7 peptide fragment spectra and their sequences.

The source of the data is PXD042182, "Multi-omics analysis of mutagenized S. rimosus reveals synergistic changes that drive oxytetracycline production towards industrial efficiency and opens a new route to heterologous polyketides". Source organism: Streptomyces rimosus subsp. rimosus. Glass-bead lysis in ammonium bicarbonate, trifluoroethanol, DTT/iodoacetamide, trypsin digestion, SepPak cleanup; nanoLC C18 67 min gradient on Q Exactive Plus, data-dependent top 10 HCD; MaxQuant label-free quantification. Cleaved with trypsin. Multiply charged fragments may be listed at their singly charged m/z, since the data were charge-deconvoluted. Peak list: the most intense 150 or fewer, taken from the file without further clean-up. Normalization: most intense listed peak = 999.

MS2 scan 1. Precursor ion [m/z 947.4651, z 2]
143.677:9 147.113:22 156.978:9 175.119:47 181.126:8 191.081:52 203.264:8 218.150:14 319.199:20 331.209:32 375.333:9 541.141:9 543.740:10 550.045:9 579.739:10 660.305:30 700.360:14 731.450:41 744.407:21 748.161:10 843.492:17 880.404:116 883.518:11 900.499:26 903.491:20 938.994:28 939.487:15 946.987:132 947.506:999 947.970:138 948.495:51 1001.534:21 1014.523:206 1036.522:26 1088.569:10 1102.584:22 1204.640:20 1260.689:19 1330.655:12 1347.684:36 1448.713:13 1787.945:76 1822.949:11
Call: ADGTTTSGTTTGVAQVN(deam)GVR
Certainty: 85%
Formula: C75H128N24O33; Backbone bonds with an ion: 8 of 19; Protein match: Haloacetate dehalogenase H-1 (dehH1, A0ABY3YU56)
Ion assignments:
175.119 y1
331.209 y3
744.407 y7
900.499 y9
1001.534 y10
1102.584 y11
1330.655 y14-NH3
1347.684 y14
1448.713 b16

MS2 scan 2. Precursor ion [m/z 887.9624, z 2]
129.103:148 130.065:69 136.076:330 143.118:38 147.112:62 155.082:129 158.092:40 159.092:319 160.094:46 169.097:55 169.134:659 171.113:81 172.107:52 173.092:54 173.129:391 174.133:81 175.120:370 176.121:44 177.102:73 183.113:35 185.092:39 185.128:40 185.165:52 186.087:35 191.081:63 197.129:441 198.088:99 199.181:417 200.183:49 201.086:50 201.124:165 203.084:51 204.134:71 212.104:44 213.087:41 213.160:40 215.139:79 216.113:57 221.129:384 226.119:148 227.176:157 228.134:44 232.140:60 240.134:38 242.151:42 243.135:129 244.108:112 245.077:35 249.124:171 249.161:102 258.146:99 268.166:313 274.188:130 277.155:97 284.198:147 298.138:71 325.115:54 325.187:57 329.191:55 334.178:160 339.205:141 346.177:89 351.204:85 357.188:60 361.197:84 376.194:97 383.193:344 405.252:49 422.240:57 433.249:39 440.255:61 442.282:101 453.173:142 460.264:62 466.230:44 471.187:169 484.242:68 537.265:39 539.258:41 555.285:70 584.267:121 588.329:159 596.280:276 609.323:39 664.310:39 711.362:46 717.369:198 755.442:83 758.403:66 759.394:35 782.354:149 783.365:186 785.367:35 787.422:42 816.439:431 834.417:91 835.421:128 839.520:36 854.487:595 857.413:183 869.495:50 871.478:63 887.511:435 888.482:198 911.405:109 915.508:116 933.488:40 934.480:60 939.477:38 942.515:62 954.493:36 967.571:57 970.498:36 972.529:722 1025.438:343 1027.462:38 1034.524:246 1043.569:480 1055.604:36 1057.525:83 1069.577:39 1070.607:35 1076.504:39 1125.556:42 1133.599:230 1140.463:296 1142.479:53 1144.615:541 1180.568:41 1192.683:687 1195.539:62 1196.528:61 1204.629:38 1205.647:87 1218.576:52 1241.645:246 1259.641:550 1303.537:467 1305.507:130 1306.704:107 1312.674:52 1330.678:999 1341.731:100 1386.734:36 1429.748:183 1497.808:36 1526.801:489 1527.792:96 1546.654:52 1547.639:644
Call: TFPVADTAGVVEQVWR
Certainty: 99%
Formula: C81H123N21O24; Backbone bonds with an ion: 14 of 15; Protein match: Dihydroorotase (pyrC, A0ABY3ZA97)
Ion assignments:
158.092 y1-NH3
159.092 imm(W)
160.094 imm(W) isotope
175.120 y1
176.121 y1 isotope
221.129 a2
228.134 int AGV
249.124 b2
268.166 int PVA
346.177 b3
361.197 y2
383.193 int PVAD
460.264 y3
484.242 int PVADT
588.329 y4
717.369 y5
816.439 y6
915.508 y7
972.529 y8
1043.569 y9
1144.615 y10
1259.641 y11
1312.674 y12-H2O
1330.678 y12
1429.748 y13
1526.801 y14
1527.792 y14 isotope

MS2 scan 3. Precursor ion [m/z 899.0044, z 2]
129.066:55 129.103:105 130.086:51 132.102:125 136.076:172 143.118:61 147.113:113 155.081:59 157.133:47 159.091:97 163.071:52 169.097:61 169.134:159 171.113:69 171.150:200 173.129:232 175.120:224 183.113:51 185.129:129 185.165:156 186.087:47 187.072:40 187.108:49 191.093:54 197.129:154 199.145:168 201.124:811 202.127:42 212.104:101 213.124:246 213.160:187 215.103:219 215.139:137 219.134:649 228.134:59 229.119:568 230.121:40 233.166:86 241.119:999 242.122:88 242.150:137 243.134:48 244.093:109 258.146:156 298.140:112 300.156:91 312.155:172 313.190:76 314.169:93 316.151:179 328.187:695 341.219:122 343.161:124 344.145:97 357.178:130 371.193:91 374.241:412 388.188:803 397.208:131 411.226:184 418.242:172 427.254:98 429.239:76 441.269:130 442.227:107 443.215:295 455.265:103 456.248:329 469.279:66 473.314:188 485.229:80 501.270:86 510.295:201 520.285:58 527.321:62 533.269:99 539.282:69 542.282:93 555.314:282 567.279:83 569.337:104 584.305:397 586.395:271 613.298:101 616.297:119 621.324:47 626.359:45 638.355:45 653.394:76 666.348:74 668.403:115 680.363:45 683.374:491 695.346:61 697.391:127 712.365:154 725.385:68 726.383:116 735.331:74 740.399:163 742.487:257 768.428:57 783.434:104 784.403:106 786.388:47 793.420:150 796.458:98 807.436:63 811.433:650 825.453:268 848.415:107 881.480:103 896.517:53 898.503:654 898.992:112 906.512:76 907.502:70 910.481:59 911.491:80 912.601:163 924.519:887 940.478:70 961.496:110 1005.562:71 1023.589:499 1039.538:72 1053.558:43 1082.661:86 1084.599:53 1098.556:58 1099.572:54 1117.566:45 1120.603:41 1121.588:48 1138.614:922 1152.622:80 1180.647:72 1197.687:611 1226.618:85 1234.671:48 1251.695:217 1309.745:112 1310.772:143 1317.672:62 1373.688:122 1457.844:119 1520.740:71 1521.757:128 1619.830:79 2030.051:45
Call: VVGDALQGALVDLVDLSL
Certainty: 99%
Formula: C80H137N19O27; Backbone bonds with an ion: 13 of 17; Protein match: DNA protection during starvation protein (dps, A0ABY3YXL0)
Ion assignments:
132.102 y1
171.150 a2
199.145 b2
201.124 y2-H2O
202.127 y2-H2O isotope
219.134 y2
242.150 int GAL
244.093 int GDA
298.140 int DLS-H2O
300.156 int DAL
313.190 int ALQ
316.151 int DLS
328.187 int LVD
341.219 int GALV
343.161 int VGDA
357.178 int GDAL
371.193 b4
427.254 int VDLV
429.239 y4-H2O
441.269 int LVDL
442.227 b5
443.215 int DLVD
527.321 a6
555.314 b6
666.348 b7-NH3
683.374 b7
740.399 b8
783.434 a9
793.420 b9-H2O
811.433 b9
896.517 a10
906.512 b10-H2O
924.519 b10
1023.589 b11
1120.603 b12-H2O
1121.588 b12-NH3
1138.614 b12
1234.671 b13-NH3
1251.695 b13

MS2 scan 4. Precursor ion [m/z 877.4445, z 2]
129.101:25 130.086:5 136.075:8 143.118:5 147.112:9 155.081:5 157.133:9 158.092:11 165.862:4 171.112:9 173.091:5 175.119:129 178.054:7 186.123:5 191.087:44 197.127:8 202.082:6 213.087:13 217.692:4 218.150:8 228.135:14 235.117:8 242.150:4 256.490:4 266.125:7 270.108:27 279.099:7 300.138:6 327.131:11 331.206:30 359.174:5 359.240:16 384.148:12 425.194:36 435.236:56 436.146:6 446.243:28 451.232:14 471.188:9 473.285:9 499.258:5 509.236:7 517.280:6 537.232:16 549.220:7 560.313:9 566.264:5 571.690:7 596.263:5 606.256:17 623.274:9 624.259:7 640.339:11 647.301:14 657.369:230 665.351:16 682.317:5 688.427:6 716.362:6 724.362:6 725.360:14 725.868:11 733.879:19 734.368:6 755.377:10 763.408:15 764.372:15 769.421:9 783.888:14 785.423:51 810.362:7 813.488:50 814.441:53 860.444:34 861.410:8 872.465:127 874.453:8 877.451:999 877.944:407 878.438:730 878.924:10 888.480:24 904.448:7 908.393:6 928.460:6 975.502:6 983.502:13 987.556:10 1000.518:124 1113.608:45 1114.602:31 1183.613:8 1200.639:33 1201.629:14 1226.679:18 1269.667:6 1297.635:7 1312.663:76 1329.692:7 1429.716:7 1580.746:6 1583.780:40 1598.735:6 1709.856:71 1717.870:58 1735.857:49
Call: VAGPDNSLQSQPSNAIR
Certainty: 99%
Formula: C72H120N24O27; Backbone bonds with an ion: 13 of 16; Protein match: Probable acetyl-CoA acetyltransferase (SRIMR7_12435, A0ABY3Z019)
Ion assignments:
143.118 a2
155.081 int GP
158.092 y1-NH3
171.112 b2
175.119 y1
202.082 int NS
213.087 int PD
228.135 b3
242.150 int LQ
270.108 int GPD
327.131 int PDN
359.240 y3
473.285 y4
537.232 b6-NH3
560.313 y5
623.274 b7-H2O
624.259 b7-NH3
640.339 y6-NH3
657.369 y6
755.377 y14-NH3++
783.888 y15-NH3++
785.423 y7
872.465 y8
877.451 parent++
983.502 y9-NH3
1000.518 y9
1113.608 y10
1114.602 y10 isotope
1183.613 y11-NH3
1200.639 y11
1297.635 y12-NH3
1429.716 y13
1583.780 y15

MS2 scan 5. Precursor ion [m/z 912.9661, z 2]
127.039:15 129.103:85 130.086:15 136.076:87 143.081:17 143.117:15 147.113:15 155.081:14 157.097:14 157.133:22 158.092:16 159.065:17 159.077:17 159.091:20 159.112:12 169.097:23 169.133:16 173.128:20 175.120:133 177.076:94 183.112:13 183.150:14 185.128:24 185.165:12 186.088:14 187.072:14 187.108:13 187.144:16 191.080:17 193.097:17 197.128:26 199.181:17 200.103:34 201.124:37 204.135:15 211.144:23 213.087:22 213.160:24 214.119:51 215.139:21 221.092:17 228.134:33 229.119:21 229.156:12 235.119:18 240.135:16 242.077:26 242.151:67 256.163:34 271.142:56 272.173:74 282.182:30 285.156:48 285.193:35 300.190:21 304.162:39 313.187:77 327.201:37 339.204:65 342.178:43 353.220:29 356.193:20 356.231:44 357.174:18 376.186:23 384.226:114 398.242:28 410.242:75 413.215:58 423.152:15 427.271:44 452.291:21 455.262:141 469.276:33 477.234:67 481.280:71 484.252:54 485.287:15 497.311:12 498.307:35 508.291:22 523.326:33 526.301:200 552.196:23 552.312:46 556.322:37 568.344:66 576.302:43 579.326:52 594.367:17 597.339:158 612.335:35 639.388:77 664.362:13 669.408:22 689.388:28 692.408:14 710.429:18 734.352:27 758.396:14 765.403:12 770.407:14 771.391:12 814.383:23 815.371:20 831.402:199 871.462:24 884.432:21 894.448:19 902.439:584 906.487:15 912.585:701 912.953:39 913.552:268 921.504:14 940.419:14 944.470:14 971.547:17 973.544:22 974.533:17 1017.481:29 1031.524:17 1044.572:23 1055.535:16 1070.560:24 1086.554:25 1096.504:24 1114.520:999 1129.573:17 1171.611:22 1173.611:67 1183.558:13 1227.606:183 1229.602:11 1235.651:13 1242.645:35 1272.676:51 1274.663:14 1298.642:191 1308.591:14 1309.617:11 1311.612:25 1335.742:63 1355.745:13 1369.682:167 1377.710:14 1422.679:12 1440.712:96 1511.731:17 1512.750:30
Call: GALAAAAALPDAPPGFEER at M+1
Certainty: 99%
Formula: C81H126N22O26; Backbone bonds with an ion: 12 of 18; Protein match: DNA polymerase subunit beta (SRIMR7_07295, A0ABY3YV94)
Ion assignments:
143.081 int AA
155.081 int PG
157.133 int AL-CO
158.092 y1-NH3
159.077 int DA-CO
169.097 int AP
175.120 y1
183.150 int LP-CO
185.128 int AL
187.072 int DA
211.144 int LP
213.087 int PD
214.119 int AAA
242.151 b3
282.182 int ALP
285.156 int AAAA
285.193 a4
304.162 y2
313.187 b4
327.201 int ALAA
353.220 int AALP
356.231 a5
384.226 b5
427.271 a6
455.262 b6
498.307 a7
508.291 b7-H2O
526.301 b7
579.326 b8-H2O
597.339 b8
692.408 b9-H2O
710.429 b9
734.352 y6
814.383 y7-NH3
831.402 y7
884.432 y8-H2O
902.439 y8
1096.504 y10-H2O
1114.520 y10
1227.606 y11
1298.642 y12
1369.682 y13
1440.712 y14

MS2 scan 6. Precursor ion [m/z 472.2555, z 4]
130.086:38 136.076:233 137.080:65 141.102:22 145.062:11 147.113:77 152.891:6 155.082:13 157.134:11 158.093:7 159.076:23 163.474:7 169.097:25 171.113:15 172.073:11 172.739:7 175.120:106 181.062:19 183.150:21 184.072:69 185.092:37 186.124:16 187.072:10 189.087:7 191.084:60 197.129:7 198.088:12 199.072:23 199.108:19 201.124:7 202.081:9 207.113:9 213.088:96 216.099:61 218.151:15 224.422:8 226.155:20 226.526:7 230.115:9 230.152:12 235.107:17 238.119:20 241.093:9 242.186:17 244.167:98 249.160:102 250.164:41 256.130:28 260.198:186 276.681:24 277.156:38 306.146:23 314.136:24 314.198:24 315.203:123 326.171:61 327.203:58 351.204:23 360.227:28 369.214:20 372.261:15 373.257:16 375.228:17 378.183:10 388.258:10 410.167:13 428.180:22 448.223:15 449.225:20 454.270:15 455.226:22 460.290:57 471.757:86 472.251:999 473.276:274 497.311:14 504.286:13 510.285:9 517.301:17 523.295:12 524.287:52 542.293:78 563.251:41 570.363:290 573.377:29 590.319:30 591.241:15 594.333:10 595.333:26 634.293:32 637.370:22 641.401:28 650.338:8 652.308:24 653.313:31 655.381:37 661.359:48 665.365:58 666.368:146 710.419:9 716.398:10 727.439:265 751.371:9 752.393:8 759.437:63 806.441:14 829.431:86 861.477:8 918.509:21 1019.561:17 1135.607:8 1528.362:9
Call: TGKPGTLPDTGGYAPTKPK
Certainty: 99%
Formula: C84H136N22O27; Backbone bonds with an ion: 11 of 18; Protein match: phospholipase C (plcN1, A0ABY3YUT3)
Ion assignments:
130.086 y1-NH3
136.076 imm(Y)
137.080 imm(Y) isotope
147.113 y1
159.076 b2
198.088 int TGG-H2O
216.099 int TGG
226.155 y2-H2O
238.119 int PGT-H2O
244.167 y2
256.130 int PGT
276.681 y5-H2O++
314.136 int PDT
326.171 int LPD
327.203 int PTK
369.214 int PGTL
372.261 y3
428.180 int PDTGG
510.285 y10++
524.287 b6-H2O
542.293 b6
570.363 y5
591.241 int PDTGGY
637.370 b7-H2O
641.401 y6
655.381 b7
861.477 y8
918.509 y9
1019.561 y10

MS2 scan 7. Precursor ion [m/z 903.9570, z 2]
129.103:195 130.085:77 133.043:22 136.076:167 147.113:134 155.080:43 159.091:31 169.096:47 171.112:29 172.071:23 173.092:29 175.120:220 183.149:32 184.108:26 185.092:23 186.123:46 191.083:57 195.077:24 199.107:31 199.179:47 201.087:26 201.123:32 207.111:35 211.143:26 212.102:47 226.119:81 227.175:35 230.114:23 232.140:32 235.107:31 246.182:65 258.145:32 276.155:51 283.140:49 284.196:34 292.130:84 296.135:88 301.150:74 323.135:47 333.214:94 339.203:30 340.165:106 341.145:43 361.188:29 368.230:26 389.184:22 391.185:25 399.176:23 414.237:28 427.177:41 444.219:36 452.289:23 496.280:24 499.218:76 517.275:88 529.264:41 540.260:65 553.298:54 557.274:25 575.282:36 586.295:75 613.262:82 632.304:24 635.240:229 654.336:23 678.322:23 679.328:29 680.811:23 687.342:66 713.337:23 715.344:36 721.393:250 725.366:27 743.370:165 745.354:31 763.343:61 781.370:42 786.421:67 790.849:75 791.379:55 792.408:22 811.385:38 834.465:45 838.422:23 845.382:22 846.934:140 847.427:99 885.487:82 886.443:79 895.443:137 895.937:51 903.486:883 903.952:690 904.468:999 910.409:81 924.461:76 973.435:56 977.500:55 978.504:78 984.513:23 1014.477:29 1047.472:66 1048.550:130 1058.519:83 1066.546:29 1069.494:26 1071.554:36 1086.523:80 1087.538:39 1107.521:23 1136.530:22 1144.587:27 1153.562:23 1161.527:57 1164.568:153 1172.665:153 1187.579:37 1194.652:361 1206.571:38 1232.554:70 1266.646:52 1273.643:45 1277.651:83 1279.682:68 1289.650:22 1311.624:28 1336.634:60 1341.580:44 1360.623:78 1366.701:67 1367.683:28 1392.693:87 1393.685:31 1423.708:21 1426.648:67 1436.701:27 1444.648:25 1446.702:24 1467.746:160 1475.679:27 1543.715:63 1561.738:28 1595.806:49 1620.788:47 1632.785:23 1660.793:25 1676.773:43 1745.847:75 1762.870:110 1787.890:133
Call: NPQTGDPIQIPAGYSVK with a sodium ion in place of a proton (+21.982 Da) (unlocalised)
Certainty: 90%
Protein match: DNA-binding protein HU (hup1, A0ABY3Z685)
Ion assignments:
129.103 y1-H2O
130.085 y1-NH3
136.076 imm(Y)
147.113 y1
184.108 a2
195.077 b2-NH3
212.102 b2
226.119 int PAG
246.182 y2
292.130 int AGY
323.135 b3-NH3
333.214 y3
339.203 int PIQ
340.165 b3
389.184 int PAGY
452.289 int PIQI
496.280 y4
553.298 y5
575.282 int PAGYSV
635.240 b6
721.393 y7
725.366 y14-H2O++
834.465 y8
838.422 y16-NH3++
845.382 b8
846.934 y16++
895.443 parent-NH3++
895.937 parent-NH3++ isotope
903.952 parent++
973.435 b9
1058.519 a10
1069.494 b10-NH3
1086.523 b10
1172.665 y11
1311.624 b13
1366.701 y13
1467.746 y14
1543.715 b15-H2O
1561.738 b15
1595.806 y15
1660.793 b16